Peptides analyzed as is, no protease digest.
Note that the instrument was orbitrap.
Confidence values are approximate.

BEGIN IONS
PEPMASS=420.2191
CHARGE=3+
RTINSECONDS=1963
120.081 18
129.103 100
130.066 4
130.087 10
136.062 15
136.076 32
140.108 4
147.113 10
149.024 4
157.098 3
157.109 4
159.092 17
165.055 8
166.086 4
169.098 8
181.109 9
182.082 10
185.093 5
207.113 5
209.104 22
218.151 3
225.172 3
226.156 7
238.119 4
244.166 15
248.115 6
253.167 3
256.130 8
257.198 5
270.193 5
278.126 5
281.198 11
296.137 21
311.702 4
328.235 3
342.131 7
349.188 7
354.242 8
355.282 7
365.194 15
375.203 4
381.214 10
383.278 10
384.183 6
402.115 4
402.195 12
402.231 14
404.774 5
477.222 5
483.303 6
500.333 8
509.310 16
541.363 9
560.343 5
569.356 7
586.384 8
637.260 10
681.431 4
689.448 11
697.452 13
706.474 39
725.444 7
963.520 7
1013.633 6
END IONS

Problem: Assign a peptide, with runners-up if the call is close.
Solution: HASPEDIKKAY
How sure: 0.99

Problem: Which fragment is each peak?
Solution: immonium Y 136.08, b2 209.10, b3 296.14, y4 509.31, b6 637.26, y1 182.08, y3 381.21, a2 181.11, int. ASP 256.13, y8 963.52, int. PED 342.13, b3-H2O 278.13, y5^2 311.70, int. ASP-H2O 238.12, int. KKA 328.24